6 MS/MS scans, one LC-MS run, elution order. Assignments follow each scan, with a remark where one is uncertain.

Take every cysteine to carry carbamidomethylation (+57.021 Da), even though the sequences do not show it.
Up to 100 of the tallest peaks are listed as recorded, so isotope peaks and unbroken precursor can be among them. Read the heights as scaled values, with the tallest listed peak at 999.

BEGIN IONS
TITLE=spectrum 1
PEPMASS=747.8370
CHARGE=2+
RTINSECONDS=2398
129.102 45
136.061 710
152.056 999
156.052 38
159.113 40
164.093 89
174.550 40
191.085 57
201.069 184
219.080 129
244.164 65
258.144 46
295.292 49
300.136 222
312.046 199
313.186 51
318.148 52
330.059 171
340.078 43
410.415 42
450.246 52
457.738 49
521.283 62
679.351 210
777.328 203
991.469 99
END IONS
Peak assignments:
y2 +PK: 244.164
y7: 777.328
y9 +TL: 991.469
b2 +MS: 219.080
b3 +V: 318.148
y1-H2O: 129.102
y3-H3PO4: 313.186
y4-H3PO4: 450.246
y5-H3PO4: 521.283
y7-H3PO4: 679.351
b2-H2O: 201.069
b3-H2O: 300.136
a2: 191.085
internal SVA: 258.144
Possible sequences:
1. MSVADTLGTAHS(ph)PK, good
Molecular formula: C59H100N17O24PS | Organism: Homo sapiens

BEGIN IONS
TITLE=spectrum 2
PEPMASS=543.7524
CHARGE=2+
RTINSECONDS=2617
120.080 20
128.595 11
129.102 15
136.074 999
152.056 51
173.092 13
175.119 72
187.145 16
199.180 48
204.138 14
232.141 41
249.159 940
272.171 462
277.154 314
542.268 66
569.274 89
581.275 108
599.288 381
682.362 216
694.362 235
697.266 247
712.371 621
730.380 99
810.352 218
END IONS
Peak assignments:
y1 +R: 175.119
y2 +P: 272.171
y6: 697.266
y7 +L: 810.352
b2 +YL: 277.154
y6-H3PO4: 599.288
y7-H3PO4: 712.371
a2: 249.159
immonium Y: 136.074
Possible sequences:
1. YLLGNSS(ph)PR, good
2. YLLGNS(ph)SPR, speculative
These differ only in where the modification sits.
Molecular formula: C44H72N13O17P | Organism: Homo sapiens

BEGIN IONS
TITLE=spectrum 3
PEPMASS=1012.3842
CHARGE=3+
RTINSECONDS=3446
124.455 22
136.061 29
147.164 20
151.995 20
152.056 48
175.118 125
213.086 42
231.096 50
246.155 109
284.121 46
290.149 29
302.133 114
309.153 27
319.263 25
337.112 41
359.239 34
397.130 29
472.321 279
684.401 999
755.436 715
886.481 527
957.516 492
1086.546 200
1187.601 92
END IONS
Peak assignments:
y1 +R: 175.118
y2 +A: 246.155
y3 +L: 359.239
y4 +I: 472.321
y6 +PD: 684.401
y7 +A: 755.436
y8 +M: 886.481
y9 +A: 957.516
y10 +E: 1086.546
y11 +T: 1187.601
internal PD: 213.086
internal TE: 231.096
internal APD: 284.121
internal TEA: 302.133
Possible sequences:
1. HS(ph)M(ox)MGDDEDACSDTEATEAMAPDILAR, speculative
2. HS(ph)MM(ox)GDDEDACSDTEATEAMAPDILAR, speculative
3. HSM(ox)MGDDEDACS(ph)DTEATEAMAPDILAR, speculative
4. HSM(ox)MGDDEDACSDT(ph)EATEAMAPDILAR, speculative
These differ only in where the modification sits.
Organism: Homo sapiens

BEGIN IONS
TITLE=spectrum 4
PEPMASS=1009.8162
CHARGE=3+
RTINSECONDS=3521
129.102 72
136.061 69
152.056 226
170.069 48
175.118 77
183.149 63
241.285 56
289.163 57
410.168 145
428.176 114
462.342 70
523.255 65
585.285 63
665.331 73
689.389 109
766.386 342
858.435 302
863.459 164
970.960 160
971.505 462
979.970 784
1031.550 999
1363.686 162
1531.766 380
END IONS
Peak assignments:
y1 +R: 175.118
y2 +N: 289.163
y6: 689.389
y8 +SS: 863.459
y10 +PA: 1031.550
y14: 1363.686
y16 +PA: 1531.766
y16²⁺: 766.386
y21²⁺: 979.970
y21-H2O²⁺: 970.960
b8-H3PO4: 858.435
b9-H3PO4: 971.505
internal PN(deam)GGT: 428.176
Possible sequences:
1. S(ph)FGDKDLILPN(deam)GGTPAGTSSPASSSSLLNR, good
Molecular formula: C125H204N35O50P | Organism: Homo sapiens

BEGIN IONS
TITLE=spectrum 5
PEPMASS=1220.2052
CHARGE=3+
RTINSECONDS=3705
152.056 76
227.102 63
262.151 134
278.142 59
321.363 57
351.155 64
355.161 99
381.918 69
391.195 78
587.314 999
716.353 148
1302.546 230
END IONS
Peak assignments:
y2 +SR: 262.151
y3 +E: 391.195
y5 +PV: 587.314
y6 +E: 716.353
y12-H3PO4: 1302.546
internal PE: 227.102
internal PEQ: 355.161
Possible sequences:
1. APEPLGPADQSELGPEQLEAEVGESS(ph)DEEPVESR selected as M+1, speculative
2. APEPLGPADQSELGPEQLEAEVGES(ph)SDEEPVESR selected as M+1, speculative
These differ only in where the modification sits.

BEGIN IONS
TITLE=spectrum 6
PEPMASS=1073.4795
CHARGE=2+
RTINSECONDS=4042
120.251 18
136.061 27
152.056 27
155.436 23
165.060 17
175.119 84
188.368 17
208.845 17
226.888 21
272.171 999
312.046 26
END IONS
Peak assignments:
y1 +R: 175.119
y2 +P: 272.171
Possible sequences:
1. TPSSGMSSTMKESAFQSEPR selected as M+1, speculative

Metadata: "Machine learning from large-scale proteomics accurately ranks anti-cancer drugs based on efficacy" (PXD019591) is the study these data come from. The sample was obtained from Homo sapiens. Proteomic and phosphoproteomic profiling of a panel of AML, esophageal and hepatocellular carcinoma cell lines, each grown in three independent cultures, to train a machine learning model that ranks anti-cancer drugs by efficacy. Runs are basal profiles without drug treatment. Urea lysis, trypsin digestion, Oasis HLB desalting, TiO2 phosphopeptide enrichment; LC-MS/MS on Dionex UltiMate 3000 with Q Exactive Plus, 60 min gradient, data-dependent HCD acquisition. The sample: material: cancer cell line. The proteins had been digested by trypsin. The instrument used was Q Exactive Plus.